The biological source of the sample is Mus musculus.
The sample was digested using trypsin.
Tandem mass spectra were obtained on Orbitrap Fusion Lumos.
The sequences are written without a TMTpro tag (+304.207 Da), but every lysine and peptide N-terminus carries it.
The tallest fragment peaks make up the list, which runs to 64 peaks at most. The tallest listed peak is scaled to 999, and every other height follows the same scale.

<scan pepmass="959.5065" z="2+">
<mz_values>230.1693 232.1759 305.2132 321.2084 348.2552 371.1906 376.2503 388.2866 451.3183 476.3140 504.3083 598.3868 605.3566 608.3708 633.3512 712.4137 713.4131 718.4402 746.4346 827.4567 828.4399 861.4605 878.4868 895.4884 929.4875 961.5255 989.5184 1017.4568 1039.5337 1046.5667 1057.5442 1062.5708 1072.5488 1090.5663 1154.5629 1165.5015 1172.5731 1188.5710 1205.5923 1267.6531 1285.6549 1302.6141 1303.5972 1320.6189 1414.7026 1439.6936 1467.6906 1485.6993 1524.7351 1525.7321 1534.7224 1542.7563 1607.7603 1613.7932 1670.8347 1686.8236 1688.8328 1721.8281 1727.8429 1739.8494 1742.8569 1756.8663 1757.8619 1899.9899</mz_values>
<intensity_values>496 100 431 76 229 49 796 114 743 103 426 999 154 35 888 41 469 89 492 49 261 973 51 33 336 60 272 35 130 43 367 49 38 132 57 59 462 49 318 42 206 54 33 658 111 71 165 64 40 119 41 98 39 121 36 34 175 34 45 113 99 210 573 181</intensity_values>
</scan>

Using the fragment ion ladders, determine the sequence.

The precursor at m/z 959.5065 with charge 2+ has a neutral mass of 1916.998 Da.

Take water plus a proton (19.018) as the start and read the y series from the C-terminus:
y1 451.3183: +432.3005 = K(+304.21)
y2 598.3868: +147.0685 = F
y3 713.4131: +115.0263 = D
y4 828.4399: +115.0268 = perhaps D
y5 929.4875: +101.0476 = T
y6 1057.5442: +128.0567 = Q
y7 1172.5731: +115.0289 = D
y8 1285.6549: +113.0818 = L/I
y9 1414.7026: +129.0477 = E
y10 1542.7563: +128.0537 = Q
Mass difference, last y ion to MH+: 375.25 = A with the terminal +304.21

b series, N-terminal end first, starting from the mass of a proton (1.007):
b1 376.2503: +375.2430 = A with the terminal +304.21
b2 504.3083: +128.0580 = Q
b3 633.3512: +129.0429 = E
b4 746.4346: +113.0834 = L/I
b5 861.4605: +115.0259 = D
b6 989.5184: +128.0579 = Q
b7 1090.5663: +101.0479 = T
b8 1205.5923: +115.0260 = perhaps D
b9 1320.6189: +115.0266 = D
b10 1467.6906: +147.0717 = F
Subtract the last b ion from the whole peptide (MH+, less water): 432.30 = K(+304.21)

That gives AQELDQT<115.0260>DFK; these steps do not settle the rest. Read L as L or I.

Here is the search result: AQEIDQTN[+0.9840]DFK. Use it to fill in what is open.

- N[+0.9840]: calculated 115.027, observed 115.0260
Calculated mass 1916.998 Da; observed 1916.998 Da.

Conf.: secure, 99%
Peak assignments:
305.2132 cleaved tag
348.2552 a(1)
371.1906 QEI internal
376.2503 b(1)
451.3183 y(1)
476.3140 a(2)
504.3083 b(2)
598.3868 y(2)
605.3566 a(3)
633.3512 b(3)
713.4131 y(3)
718.4402 a(4)
746.4346 b(4)
828.4399 y(4)
861.4605 b(5)
929.4875 y(5)
961.5255 a(6)
989.5184 b(6)
1039.5337 y(6)-H2O
1057.5442 y(6)
1062.5708 a(7)
1072.5488 b(7)-H2O
1090.5663 b(7)
1154.5629 y(7)-H2O
1172.5731 y(7)
1188.5710 b(8)-NH3
1205.5923 b(8)
1267.6531 y(8)-H2O
1285.6549 y(8)
1302.6141 b(9)-H2O
1303.5972 b(9)-NH3
1320.6189 b(9)
1414.7026 y(9)
1439.6936 a(10)
1467.6906 b(10)
1524.7351 y(10)-H2O
1525.7321 y(10)-NH3
1542.7563 y(10)